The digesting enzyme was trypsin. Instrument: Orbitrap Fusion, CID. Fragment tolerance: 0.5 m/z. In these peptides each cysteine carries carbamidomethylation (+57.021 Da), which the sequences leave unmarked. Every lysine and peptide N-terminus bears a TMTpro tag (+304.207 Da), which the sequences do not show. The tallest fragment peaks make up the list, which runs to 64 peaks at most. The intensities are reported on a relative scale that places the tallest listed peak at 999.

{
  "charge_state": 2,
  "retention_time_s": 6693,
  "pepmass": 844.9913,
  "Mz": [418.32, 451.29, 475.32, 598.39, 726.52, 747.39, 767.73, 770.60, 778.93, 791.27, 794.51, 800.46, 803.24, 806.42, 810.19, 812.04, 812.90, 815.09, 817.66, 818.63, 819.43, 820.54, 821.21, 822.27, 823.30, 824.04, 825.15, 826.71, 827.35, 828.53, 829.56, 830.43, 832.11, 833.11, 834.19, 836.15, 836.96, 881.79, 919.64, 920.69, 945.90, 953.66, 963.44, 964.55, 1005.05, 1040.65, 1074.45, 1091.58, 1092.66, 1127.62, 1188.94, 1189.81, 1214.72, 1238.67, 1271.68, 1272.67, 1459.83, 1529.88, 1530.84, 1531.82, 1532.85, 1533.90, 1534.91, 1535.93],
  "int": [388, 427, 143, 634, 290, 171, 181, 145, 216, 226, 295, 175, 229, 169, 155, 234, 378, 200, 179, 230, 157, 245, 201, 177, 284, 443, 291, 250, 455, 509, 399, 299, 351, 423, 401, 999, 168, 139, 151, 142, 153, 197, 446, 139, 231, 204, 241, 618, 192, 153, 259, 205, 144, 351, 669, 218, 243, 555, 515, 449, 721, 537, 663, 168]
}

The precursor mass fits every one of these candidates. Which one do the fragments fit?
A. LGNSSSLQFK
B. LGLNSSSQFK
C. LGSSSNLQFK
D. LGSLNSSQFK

C, namely LGSSSNLQFK.

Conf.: 99%
Annotated peaks: 418.32 = b1, 451.29 = y1, 475.32 = b2, 598.39 = y2, 726.52 = y3, 836.15 = precursor-H2O++, 953.66 = y5, 963.44 = b7, 964.55 = b7 isotope, 1040.65 = y6, 1091.58 = b8, 1092.66 = b8 isotope, 1127.62 = y7, 1214.72 = y8, 1238.67 = b9, 1271.68 = y9, 1272.67 = y9 isotope